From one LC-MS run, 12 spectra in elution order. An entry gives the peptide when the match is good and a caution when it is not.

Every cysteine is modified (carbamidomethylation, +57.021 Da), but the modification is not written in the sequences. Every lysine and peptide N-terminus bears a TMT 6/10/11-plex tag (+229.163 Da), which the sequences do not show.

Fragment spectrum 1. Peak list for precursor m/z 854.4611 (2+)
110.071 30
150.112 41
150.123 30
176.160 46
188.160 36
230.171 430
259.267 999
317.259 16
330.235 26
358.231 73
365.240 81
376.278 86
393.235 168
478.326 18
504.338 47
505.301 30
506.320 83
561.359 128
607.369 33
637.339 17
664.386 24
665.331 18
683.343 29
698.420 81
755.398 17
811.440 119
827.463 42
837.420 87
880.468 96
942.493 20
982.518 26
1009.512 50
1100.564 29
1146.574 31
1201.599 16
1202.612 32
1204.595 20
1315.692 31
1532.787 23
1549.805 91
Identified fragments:
376.278  y1 +K
504.338  y2 +Q
561.359  y3 +G
698.420  y4 +H
827.463  y5 +E
942.493  y6 +D
1100.564  y8 +GT
1201.599  y9 +T
393.235  b1 +Y
506.320  b2 +L
607.369  b3 +T
664.386  b4 +G
880.468  b6 +TD
1009.512  b7 +E
1146.574  b8 +H
365.240  a1
478.326  a2
110.071  immonium H
230.171  intact tag
1202.612  y9 13C
Peptide: YLTGTDEHGQK via the M+1 peak [99%]

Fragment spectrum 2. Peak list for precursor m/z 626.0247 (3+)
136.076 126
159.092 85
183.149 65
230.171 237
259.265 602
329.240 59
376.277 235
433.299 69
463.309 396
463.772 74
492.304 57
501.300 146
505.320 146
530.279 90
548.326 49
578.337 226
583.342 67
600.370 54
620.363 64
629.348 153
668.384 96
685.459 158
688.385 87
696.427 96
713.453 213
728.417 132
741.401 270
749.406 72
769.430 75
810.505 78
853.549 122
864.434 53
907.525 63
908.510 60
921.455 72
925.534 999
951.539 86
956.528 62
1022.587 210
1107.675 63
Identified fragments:
376.277  y1 +K
463.309  y2 +S
578.337  y3 +N[+0.9840]
741.401  y4 +Y
951.539  y6 +PI
688.385  y10^2
501.300  b2 +RD
600.370  b3 +V
713.453  b4 +L
810.505  b5 +P
925.534  b6 +D
1022.587  b7 +P
583.342  b3-NH3
696.427  b4-NH3
907.525  b6-H2O
908.510  b6-NH3
685.459  a4
136.076  immonium Y
230.171  intact tag
Peptide: RDVLPDPIYN[+0.9840]SK [99%]

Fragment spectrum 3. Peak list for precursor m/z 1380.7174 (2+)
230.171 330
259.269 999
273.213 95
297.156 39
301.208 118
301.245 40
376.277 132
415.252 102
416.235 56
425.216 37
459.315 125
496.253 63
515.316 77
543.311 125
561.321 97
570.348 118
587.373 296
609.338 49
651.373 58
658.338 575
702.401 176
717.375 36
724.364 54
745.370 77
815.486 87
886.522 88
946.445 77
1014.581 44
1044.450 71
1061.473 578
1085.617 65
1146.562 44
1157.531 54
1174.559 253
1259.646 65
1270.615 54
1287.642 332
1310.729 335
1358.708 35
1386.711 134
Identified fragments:
376.277  y1 +K
651.373  y3 +QM[+15.9949]
301.208  b1 +A
415.252  b2 +N
543.311  b3 +Q
658.338  b4 +N[+0.9840]
745.370  b5 +S
946.445  b7 +SN
1061.473  b8 +D
1174.559  b9 +L
1287.642  b10 +L
1386.711  b11 +V
459.315  y2-CH4SO
587.373  y3-CH4SO
702.401  y4-CH4SO
815.486  y5-CH4SO
886.522  y6-CH4SO
1014.581  y7-CH4SO
1085.617  y8-CH4SO
1310.729  y11-CH4SO
1044.450  b8-NH3
1157.531  b9-NH3
1270.615  b10-NH3
273.213  a1
515.316  a3
717.375  a5
1146.562  a9
1259.646  a10
1358.708  a11
297.156  internal-PGAA
425.216  internal-PGAAQ
496.253  internal-PGAAQA
230.171  intact tag
Peptide: ANQN[+0.9840]SSNDLLVPGAAQAIDQM[+15.9949]K [98%]

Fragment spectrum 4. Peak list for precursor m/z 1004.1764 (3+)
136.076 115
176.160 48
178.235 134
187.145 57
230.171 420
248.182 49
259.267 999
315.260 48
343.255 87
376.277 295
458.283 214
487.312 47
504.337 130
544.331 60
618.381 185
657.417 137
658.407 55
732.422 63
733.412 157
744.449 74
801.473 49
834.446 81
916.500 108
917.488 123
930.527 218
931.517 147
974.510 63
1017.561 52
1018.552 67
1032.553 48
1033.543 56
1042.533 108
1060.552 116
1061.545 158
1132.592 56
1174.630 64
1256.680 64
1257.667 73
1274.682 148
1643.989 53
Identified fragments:
376.277  y1 +K
504.337  y2 +Q
618.381  y3 +N
732.422  y4 +N
930.527  y6 +PT
1017.561  y7 +S
1132.592  y8 +N[+0.9840]
343.255  b1 +I
544.331  b3 +NS
657.417  b4 +I
744.449  b5 +S
801.473  b6 +G
916.500  b7 +N[+0.9840]
1060.552  b9 +GS
1274.682  b11 +IT
487.312  y2-NH3
1042.533  b9-H2O
1256.680  b11-H2O
1257.667  b11-NH3
315.260  a1
1032.553  a9
136.076  immonium Y
230.171  intact tag
Peptide: INSISGN[+0.9840]GSITIGEAAYN[+0.9840]SPTNNQK [45%]; or INSISGN[+0.9840]GSITIGEAAYNSPTN[+0.9840]NQK [40%]
These differ only in where the modification sits.

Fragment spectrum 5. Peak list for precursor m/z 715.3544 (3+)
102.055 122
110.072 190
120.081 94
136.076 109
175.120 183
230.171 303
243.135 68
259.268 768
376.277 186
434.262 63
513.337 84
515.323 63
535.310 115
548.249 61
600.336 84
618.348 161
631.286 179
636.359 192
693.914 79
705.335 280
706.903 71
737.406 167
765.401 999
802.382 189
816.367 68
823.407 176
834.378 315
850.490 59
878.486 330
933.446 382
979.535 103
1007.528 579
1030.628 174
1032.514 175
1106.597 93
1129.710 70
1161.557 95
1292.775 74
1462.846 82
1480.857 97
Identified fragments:
376.277  y1 +K
513.337  y2 +H
823.407  b5
102.055  immonium E
110.072  immonium H
120.081  immonium F
136.076  immonium Y
230.171  intact tag
Peptide: LSDYDFEPFDGDHK via the M+1 peak [50%]

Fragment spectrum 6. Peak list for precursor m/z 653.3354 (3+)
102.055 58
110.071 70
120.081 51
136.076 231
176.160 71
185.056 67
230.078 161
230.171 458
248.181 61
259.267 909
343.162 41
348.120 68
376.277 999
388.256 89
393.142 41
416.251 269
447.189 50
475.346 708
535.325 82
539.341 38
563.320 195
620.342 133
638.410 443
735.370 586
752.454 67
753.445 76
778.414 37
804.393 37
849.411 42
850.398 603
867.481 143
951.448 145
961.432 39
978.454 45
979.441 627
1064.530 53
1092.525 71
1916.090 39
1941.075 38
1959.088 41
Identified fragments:
376.277  y1 +K
475.346  y2 +V
638.410  y3 +Y
752.454  y4 +N
416.251  b1 +W
563.320  b2 +F
620.342  b3 +G
735.370  b4 +D
850.398  b5 +N[+0.9840]
979.441  b6 +E
1092.525  b7 +L
961.432  b6-H2O
388.256  a1
535.325  a2
951.448  a6
1064.530  a7
102.055  immonium E
120.081  immonium F
136.076  immonium Y
230.171  intact tag
Peptide: WFGDN[+0.9840]ELNNYVK [40%]; or WFGDNELNN[+0.9840]YVK [25%]; or WFGDNELN[+0.9840]NYVK [25%]
These differ only in where the modification sits.

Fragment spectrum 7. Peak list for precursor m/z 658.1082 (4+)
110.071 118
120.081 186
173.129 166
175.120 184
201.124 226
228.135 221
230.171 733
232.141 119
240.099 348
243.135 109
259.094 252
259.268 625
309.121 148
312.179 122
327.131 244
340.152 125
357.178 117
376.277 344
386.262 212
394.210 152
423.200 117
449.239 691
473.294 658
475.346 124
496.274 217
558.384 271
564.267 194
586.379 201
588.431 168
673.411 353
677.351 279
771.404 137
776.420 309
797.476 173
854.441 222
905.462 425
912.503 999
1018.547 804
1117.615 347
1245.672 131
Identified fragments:
376.277  y1 +K
475.346  y2 +V
588.431  y3 +L
496.274  b2 +EH
771.404  b4 +FQ
854.441  b5-H2O
110.071  immonium H
120.081  immonium F
230.171  intact tag
Peptide: EHFQTIFGEN[+0.9840]HEELVLVK via the M+1 peak [65%]; or EHFQTIFGENHEELVLVK via the M+2 peak [10%]
A deamidated peptide is hard to tell from a heavier isotope of the unmodified one.

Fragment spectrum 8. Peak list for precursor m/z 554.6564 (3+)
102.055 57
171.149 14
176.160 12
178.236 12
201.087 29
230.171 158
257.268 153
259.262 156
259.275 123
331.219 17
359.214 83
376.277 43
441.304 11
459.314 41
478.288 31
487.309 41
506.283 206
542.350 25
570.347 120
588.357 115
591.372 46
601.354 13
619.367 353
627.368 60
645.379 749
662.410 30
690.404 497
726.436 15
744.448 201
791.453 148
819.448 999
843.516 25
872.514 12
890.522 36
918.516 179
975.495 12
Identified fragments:
376.277  y1 +K
459.314  y2 +T[-18.0106]
588.357  y3 +E
645.379  y4 +G
744.448  y5 +V
843.516  y6 +V
359.214  b1 +E
506.283  b2 +F
619.367  b3 +L
690.404  b4 +A
819.448  b5 +E
918.516  b6 +V
441.304  y2-H2O
570.347  y3-H2O
627.368  y4-H2O
726.436  y5-H2O
601.354  b3-H2O
331.219  a1
478.288  a2
591.372  a3
662.410  a4
791.453  a5
890.522  a6
201.087  internal-AE
102.055  immonium E
230.171  intact tag
Peptide: EFLAEVVGET[-18.0106]K [90%]

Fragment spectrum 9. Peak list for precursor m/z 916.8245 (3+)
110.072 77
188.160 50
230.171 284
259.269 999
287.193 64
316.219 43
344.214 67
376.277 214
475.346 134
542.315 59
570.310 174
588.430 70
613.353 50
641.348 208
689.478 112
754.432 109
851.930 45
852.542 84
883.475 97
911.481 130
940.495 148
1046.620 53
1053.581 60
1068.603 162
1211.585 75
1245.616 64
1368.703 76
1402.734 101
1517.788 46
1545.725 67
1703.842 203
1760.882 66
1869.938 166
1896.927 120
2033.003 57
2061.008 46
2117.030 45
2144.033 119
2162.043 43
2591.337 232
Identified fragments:
376.277  y1 +K
475.346  y2 +V
588.430  y3 +I
689.478  y4 +T
852.542  y5 +Y
1046.620  y7 +GH
287.193  b1 +G
344.214  b2 +G
570.310  b4 +PE
641.348  b5 +A
754.432  b6 +I
883.475  b7 +E
940.495  b8 +G
1053.581  b9 +I
1402.734  b12 +LVD[+21.9819]
1896.927  b17
2144.033  b19-NH3
316.219  a2
542.315  a4
613.353  a5
110.072  immonium H
230.171  intact tag
Peptide: GGPEAIEGILVDNADGHYTIVK with a sodium ion in place of a proton (+21.982 Da) (unlocalised) [90%]

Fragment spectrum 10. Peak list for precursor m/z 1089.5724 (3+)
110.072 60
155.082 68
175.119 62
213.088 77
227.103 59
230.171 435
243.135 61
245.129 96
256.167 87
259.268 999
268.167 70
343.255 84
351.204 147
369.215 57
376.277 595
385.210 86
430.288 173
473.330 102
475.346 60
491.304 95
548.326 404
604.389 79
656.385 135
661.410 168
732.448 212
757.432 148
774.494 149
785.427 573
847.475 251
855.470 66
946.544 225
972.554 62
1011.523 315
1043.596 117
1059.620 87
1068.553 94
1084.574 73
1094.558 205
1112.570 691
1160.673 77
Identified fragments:
376.277  y1 +K
491.304  y2 +D
548.326  y3 +G
661.410  y4 +L
732.448  y5 +A
847.475  y6 +D
946.544  y7 +V
1059.620  y8 +L
1160.673  y9 +T
343.255  b1 +L
430.288  b2 +S
656.385  b4 +PE
785.427  b5 +E
1011.523  b7 +PE
1112.570  b8 +T
1068.553  y18-H2O^2
1094.558  b8-H2O
757.432  a5
1084.574  a8
155.082  internal-PG
227.103  internal-PE
268.167  internal-PGL
369.215  internal-TPGL
230.171  intact tag
Peptide: LSPEEPETPGLTMTETYTLVDALGDK via the M+1 peak [99%]

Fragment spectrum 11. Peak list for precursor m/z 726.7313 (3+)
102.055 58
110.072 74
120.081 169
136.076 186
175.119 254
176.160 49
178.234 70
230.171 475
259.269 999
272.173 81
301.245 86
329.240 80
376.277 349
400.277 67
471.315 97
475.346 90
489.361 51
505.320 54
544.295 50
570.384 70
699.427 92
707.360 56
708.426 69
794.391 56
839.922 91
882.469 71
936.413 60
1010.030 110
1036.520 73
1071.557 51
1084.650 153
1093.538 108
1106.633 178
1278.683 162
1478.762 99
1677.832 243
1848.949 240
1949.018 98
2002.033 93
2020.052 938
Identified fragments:
175.119  y1 +R
1478.762  y12
839.922  y14^2 +AE
570.384  b3 +RLA
699.427  b4 +E
102.055  immonium E
230.171  intact tag
Peptide: RLAELM[+15.9949]TEEWRAAVTR via the M+1 peak [40%]

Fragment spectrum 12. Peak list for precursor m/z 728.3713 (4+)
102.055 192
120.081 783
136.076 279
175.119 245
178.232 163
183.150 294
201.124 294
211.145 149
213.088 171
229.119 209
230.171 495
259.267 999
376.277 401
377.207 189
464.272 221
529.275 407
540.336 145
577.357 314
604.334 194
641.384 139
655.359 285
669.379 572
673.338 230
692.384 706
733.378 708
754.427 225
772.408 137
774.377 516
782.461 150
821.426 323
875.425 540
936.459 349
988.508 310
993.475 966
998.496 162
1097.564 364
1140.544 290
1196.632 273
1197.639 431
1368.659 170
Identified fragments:
175.119  y1 +R
529.275  y5
774.377  y8 +GST
875.425  y9 +T
988.508  y10 +L
464.272  b2 +SF
577.357  b3 +L
692.384  b4 +D
821.426  b5 +E
936.459  b6 +N[+0.9840]
993.475  b7 +G
1140.544  b8 +F
1368.659  b10 +LD
183.150  internal-PI-CO
201.124  internal-LD-CO
211.145  internal-PI
229.119  internal-LD
102.055  immonium E
120.081  immonium F
230.171  intact tag
Peptide: SFLDEN[+0.9840]GFLDIETPILTGSTPEGAR via the M+1 peak [90%]

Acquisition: Sample source (organism): Bacillus subtilis PY79. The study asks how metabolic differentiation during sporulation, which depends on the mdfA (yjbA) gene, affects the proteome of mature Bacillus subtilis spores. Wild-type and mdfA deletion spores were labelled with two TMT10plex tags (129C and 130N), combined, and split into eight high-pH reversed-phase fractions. Experimental condition: strain: PY79; material: mature spores; extract: high pH reversed-phase peptide fraction; fraction: 3. The protein sample was treated with trypsin for digestion. The experiment used Orbitrap Fusion as its mass spectrometer.